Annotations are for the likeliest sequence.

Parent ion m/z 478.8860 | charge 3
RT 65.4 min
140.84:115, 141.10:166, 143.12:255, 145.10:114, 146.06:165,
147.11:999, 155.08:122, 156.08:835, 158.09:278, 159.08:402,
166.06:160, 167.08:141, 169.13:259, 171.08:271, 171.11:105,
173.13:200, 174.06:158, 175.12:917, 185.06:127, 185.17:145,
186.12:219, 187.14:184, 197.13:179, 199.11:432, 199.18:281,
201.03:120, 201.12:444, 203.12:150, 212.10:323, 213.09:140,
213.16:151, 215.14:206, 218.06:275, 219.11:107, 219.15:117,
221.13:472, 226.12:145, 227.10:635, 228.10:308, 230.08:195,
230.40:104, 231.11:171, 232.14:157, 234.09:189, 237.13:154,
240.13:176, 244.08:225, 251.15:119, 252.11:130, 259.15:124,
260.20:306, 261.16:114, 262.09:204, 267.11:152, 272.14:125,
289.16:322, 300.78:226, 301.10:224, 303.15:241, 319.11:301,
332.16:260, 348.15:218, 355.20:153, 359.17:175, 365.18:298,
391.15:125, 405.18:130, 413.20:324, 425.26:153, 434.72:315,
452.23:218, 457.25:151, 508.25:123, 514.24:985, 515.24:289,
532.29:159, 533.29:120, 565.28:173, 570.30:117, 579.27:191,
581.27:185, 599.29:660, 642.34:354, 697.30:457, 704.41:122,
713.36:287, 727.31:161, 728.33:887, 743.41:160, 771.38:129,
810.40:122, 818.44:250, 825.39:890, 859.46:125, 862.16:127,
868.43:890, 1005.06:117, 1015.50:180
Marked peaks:
514.24: y4
868.43: y7
156.08: y1
159.08: b2
642.34: y5
434.72: y7^2+
319.11: b3
303.15: y2
301.10: b3-18
1015.50: y8
771.38: y6
508.25: y8^2+
Peptide: TGC(+57.02)TFPEKPNFH (secure, 99%)
Molecular formula: C64H91N17O19S; Matched intensity: 19%; Bond coverage: 9 of 11; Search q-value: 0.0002; Species: Rattus norvegicus

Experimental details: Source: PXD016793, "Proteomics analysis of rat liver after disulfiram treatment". The sample is from Rattus norvegicus. The protein sample was treated with trypsin for digestion. Which instrument and fragmentation? Q Exactive and HCD.